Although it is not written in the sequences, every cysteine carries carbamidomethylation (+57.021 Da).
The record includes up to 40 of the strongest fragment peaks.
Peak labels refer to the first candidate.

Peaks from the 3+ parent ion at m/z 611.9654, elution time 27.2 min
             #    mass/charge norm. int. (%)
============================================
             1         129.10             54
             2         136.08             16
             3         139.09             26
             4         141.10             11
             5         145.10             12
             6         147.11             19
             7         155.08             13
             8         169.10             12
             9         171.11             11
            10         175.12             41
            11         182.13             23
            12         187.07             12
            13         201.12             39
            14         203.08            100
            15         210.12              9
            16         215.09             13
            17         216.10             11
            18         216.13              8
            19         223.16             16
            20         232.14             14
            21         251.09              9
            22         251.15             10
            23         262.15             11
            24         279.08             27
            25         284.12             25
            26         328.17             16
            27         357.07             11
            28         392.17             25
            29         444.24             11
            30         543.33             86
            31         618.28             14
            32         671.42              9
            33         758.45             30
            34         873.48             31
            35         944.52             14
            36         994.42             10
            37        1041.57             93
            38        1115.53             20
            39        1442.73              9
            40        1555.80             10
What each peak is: 175.12 [y1]; 543.33 [y5]; 671.42 [y6]; 758.45 [y7]; 873.48 [y8]; 944.52 [y9]; 1041.57 [y10]; 1442.73 [y14]; 1555.80 [y15]; 279.08 [b2]; 392.17 [b3]; 215.09 [b2-CH4SO]; 328.17 [b3-CH4SO]; 251.09 [a2]; 141.10 [int(PA-CO)]; 155.08 [int(PG)]; 169.10 [int(PA)]; 171.11 [int(LG)]; 187.07 [int(GE)]; 216.10 [int(TN)]; 216.13 [int(SK)]; 284.12 [int(PAD)]
Peptide call: M(ox)MLGETNPADSKPGTIR, 0.60; else MM(ox)LGETNPADSKPGTIR, 0.35
Positional isomers that this scan does not fully resolve.

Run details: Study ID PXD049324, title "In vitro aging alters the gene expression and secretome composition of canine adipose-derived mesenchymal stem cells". Organism of origin: Canis lupus familiaris. The study asks how in vitro aging (serial passaging) of canine adipose-derived mesenchymal stem cells changes their gene expression and secretome. Conditioned serum-free medium was collected from cells of six donors at passages 3 and 6 and analysed by LC-MS/MS proteomics. Recorded for this sample: strain: adipose-derived mesenchymal stem cells; material: secretome (conditioned culture medium); health: healthy donor; medium: serum-free DMEM low glucose, 48 h; extract: TCA/deoxycholate protein precipitation, trypsin digest. The protein sample was treated with trypsin for digestion. Analysis was carried out on Q Exactive Plus.